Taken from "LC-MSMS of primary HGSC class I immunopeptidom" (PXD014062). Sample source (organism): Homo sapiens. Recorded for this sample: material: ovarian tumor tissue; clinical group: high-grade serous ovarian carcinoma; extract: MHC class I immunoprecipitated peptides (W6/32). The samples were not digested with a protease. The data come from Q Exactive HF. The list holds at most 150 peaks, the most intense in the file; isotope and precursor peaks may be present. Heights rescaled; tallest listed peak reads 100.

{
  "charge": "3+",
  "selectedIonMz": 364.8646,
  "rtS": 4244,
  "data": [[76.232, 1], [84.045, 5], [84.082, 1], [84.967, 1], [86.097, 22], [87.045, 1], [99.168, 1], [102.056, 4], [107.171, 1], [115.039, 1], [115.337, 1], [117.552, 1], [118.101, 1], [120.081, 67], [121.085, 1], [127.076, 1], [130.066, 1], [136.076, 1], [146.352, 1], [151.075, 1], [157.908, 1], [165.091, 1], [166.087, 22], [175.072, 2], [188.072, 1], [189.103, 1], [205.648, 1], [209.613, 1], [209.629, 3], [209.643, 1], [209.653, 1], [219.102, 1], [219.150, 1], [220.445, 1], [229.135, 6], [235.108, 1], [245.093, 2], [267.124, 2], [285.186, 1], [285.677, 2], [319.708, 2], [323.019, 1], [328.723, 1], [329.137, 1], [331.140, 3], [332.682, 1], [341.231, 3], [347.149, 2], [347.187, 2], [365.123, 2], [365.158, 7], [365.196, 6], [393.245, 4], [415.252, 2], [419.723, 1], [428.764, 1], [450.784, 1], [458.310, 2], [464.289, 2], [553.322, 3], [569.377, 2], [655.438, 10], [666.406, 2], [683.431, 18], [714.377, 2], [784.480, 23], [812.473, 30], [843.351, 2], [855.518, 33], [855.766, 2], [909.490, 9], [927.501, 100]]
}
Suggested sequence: GRSRLLEDF, firm
Mods: none
Formula: C47H77N15O15
Calculated monoisotopic mass: 1091.5724 Da
Share of listed intensity explained: 72%
Bond coverage: 5 of 8
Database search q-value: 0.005
Neutral mass: 1091.572 Da
What each peak is:
mz,ion
166.087,y1
229.135,b4^2
285.677,b5^2
683.431,b6
812.473,b7
927.501,b8
553.322,b5-NH3
666.406,b6-NH3
909.490,b8-H2O
655.438,a6
784.480,a7
84.045,Imm-E-H2O
86.097,Imm-L/I
102.056,Imm-E
120.081,Imm-F
121.085,Imm-F isotope